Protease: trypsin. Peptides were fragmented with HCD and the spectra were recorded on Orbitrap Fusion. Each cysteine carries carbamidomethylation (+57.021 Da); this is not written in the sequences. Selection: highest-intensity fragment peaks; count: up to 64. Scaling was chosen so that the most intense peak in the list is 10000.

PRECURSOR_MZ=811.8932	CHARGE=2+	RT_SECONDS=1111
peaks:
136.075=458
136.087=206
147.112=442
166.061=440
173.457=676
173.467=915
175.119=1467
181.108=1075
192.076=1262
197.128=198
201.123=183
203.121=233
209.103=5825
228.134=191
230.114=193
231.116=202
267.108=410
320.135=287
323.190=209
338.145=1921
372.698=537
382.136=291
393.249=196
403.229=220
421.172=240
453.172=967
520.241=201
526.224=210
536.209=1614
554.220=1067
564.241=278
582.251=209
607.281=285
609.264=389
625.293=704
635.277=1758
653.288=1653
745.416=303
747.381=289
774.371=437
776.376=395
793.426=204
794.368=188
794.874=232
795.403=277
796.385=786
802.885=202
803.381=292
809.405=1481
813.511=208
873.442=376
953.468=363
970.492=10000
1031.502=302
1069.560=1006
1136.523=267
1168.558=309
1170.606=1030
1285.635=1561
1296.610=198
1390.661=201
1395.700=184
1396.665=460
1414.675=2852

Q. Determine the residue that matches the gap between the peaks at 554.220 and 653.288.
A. Difference 99.068, in line with valine (V) (residue mass 99.068).

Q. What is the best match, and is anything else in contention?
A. AHEDTVPVANGEIDR
Confidence: secure

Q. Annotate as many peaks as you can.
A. 175.119 y1, 403.229 y3, 774.371 y7, 873.442 y8, 970.492 y9, 1069.560 y10, 1170.606 y11, 1285.635 y12, 1414.675 y13, 776.376 y14++, 209.103 b2, 338.145 b3, 453.172 b4, 554.220 b5, 653.288 b6, 953.468 y9-NH3, 1396.665 y13-H2O, 320.135 b3-H2O, 536.209 b5-H2O, 635.277 b6-H2O, 181.108 a2, 526.224 a5, 625.293 a6, 802.885 precursor-H2O++, 803.381 precursor-NH3++, 197.128 int(VP), 201.123 int(TV), 267.108 int(HE), 382.136 int(HED)

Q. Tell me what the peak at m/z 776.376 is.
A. The peak at m/z 776.376 is the ion y14++, which here means the last 14 residues (HEDTVPVANGEIDR), charge 2+.

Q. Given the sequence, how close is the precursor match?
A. The error is +1.4 ppm, given a calculated m/z of 811.8921.

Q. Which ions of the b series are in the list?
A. b2, b3, b4, b5 and b6.